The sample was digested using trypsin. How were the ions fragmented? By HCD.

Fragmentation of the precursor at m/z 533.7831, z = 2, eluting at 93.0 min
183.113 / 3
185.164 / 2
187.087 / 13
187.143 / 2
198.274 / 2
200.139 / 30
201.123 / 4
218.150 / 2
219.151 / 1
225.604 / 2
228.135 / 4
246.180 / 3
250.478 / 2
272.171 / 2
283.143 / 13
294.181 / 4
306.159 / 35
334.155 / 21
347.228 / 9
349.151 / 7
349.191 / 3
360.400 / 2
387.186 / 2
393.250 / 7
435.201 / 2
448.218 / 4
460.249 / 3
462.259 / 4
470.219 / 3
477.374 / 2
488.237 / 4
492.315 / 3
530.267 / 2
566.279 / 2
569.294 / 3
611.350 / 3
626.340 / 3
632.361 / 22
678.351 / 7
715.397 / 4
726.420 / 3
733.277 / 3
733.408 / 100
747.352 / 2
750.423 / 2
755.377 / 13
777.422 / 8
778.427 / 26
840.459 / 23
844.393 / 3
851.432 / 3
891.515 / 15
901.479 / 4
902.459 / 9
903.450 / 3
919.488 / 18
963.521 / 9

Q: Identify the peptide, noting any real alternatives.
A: FWTVADTVK (secure)

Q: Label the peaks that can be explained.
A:
ion	m/z
int. TV-H2O	183.113
int. TV	201.123
y2	246.180
a2	306.159
b2	334.155
y3	347.228
int. TVAD	387.186
b3	435.201
y8++	460.249
y4	462.259
y6	632.361
y7-H2O	715.397
y7	733.408
y8-H2O	901.479
y8-NH3	902.459
y8	919.488